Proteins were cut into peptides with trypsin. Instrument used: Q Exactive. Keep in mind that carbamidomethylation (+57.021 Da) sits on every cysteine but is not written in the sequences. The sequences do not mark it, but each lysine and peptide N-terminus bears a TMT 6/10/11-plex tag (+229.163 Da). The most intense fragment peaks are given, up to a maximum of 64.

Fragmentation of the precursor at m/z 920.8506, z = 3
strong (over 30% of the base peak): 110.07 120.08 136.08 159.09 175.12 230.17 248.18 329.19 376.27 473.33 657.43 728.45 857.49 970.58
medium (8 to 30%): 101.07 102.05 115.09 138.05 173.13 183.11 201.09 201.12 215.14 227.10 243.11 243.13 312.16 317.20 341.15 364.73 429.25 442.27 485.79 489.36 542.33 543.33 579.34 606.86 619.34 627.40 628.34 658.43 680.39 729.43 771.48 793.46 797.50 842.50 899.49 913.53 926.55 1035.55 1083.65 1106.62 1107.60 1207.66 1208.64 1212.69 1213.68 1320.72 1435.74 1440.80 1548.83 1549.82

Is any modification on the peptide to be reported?
The answer is no.

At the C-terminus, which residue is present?
Arginine (R)

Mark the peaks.
y1 at 175.12, y3 at 329.19, y4 at 442.27, y5 at 579.34, y6 at 680.39, y7 at 793.46, y9 at 1035.55, y10 at 1106.62, y11 at 1207.66, y12 at 1320.72, y13 at 1435.74, y14 at 1548.83, b1 at 317.20, b6 at 728.45, b7 at 857.49, b8 at 970.58, b9 at 1083.65, b10 at 1212.69, b12 at 1440.80, y3-NH3 at 312.16, y23-H2O^2+ at 1213.68, immonium Q at 101.07, immonium E at 102.05, immonium H at 110.07, whole tag at 230.17

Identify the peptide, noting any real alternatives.
1. SLGGLAELLELDLTANQLTHLPGR (0.99)